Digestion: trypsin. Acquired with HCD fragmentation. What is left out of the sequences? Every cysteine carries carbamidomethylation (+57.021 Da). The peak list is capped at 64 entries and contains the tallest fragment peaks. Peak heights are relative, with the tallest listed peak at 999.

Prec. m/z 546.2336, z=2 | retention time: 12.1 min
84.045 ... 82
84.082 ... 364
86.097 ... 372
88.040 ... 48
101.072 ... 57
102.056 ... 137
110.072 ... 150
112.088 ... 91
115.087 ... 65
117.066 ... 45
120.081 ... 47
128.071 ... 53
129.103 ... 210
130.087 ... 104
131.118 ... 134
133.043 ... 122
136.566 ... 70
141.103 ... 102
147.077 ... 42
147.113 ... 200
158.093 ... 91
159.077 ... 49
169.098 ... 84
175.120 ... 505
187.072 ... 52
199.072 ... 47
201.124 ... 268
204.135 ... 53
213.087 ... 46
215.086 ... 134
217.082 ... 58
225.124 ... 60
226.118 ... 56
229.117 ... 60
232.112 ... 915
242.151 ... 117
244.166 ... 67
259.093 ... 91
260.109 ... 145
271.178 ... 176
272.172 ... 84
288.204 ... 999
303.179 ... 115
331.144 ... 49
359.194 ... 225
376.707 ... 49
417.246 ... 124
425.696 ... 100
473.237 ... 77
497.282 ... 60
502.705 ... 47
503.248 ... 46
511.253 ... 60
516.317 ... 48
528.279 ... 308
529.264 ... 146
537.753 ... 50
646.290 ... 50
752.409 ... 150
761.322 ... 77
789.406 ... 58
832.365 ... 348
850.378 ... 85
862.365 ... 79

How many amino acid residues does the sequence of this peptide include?
The peptide has 9 residues.

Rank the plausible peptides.
#1 CVACQNPDK (prob. 98%)

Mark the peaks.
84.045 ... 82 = imm. Q-NH3
84.082 ... 364 = imm. K-NH3
86.097 ... 372 = unassigned
88.040 ... 48 = imm. D
101.072 ... 57 = imm. Q
102.056 ... 137 = unassigned
110.072 ... 150 = unassigned
112.088 ... 91 = unassigned
115.087 ... 65 = unassigned
117.066 ... 45 = unassigned
120.081 ... 47 = unassigned
128.071 ... 53 = unassigned
129.103 ... 210 = y1-H2O
130.087 ... 104 = y1-NH3
131.118 ... 134 = unassigned
133.043 ... 122 = a1
136.566 ... 70 = unassigned
141.103 ... 102 = unassigned
147.077 ... 42 = unassigned
147.113 ... 200 = y1
158.093 ... 91 = unassigned
159.077 ... 49 = unassigned
169.098 ... 84 = unassigned
175.120 ... 505 = unassigned
187.072 ... 52 = unassigned
199.072 ... 47 = unassigned
201.124 ... 268 = unassigned
204.135 ... 53 = unassigned
213.087 ... 46 = unassigned
215.086 ... 134 = unassigned
217.082 ... 58 = unassigned
225.124 ... 60 = unassigned
226.118 ... 56 = unassigned
229.117 ... 60 = unassigned
232.112 ... 915 = a2
242.151 ... 117 = unassigned
244.166 ... 67 = unassigned
259.093 ... 91 = unassigned
260.109 ... 145 = b2
271.178 ... 176 = unassigned
272.172 ... 84 = unassigned
288.204 ... 999 = unassigned
303.179 ... 115 = unassigned
331.144 ... 49 = b3
359.194 ... 225 = y3
376.707 ... 49 = unassigned
417.246 ... 124 = unassigned
425.696 ... 100 = unassigned
473.237 ... 77 = y4
497.282 ... 60 = unassigned
502.705 ... 47 = unassigned
503.248 ... 46 = unassigned
511.253 ... 60 = unassigned
516.317 ... 48 = unassigned
528.279 ... 308 = unassigned
529.264 ... 146 = unassigned
537.753 ... 50 = unassigned
646.290 ... 50 = unassigned
752.409 ... 150 = unassigned
761.322 ... 77 = y6
789.406 ... 58 = unassigned
832.365 ... 348 = y7
850.378 ... 85 = unassigned
862.365 ... 79 = unassigned